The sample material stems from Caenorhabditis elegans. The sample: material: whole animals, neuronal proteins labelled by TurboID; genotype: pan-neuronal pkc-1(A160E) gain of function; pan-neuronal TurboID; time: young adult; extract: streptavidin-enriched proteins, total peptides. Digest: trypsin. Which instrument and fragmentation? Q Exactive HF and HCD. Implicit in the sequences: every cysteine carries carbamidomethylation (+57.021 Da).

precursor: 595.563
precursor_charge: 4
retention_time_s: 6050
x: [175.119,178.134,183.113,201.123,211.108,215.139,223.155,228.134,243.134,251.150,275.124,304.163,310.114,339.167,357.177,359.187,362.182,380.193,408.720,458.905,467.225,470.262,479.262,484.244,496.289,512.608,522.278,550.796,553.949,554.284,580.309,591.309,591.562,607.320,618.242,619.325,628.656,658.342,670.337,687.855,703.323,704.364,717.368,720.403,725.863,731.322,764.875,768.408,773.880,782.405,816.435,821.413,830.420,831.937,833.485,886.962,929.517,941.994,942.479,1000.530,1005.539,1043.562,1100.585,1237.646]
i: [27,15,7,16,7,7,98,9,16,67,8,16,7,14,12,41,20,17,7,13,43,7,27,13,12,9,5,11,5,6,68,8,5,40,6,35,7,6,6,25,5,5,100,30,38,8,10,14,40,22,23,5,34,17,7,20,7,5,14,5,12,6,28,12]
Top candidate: HIEVQLLGDHHGNIVHLYER
Estimated confidence: high
Mods: none; Molecular formula: C106H163N33O30; Matched intensity: 90%; Bond coverage: 17 of 19; Source protein: Pyruvate carboxylase 1 (pyc-1, O17732); Species: Caenorhabditis elegans; Neutral mass: 2378.223 Da
Fragment annotation:
175.119 y1
304.163 y2
467.225 y3
580.309 y4
717.368 y5
359.187 y5++
816.435 y6
408.720 y6++
929.517 y7
1043.562 y8
1100.585 y9
550.796 y9++
1237.646 y10
619.325 y10++
687.855 y11++
458.905 y11+++
773.880 y13++
830.420 y14++
553.949 y14+++
886.962 y15++
1000.530 y17++
251.150 b2
380.193 b3
479.262 b4
607.320 b5
720.403 b6
833.485 b7
1005.539 b9
725.863 b13++
484.244 b13+++
782.405 b14++
831.937 b15++
764.875 y13-H2O++
821.413 y14-H2O++
941.994 y16-H2O++
942.479 y16-NH3++
362.182 b3-H2O
223.155 a2
591.309 precursor-NH3++++
215.139 int. IE-CO
228.134 int. VQ
243.134 int. IE
275.124 int. HH
310.114 int. GDH
339.167 int. EVQ-H2O
357.177 int. EVQ
470.262 int. IEVQ
554.284 y14+++ 13C
591.562 precursor-NH3++++ 13C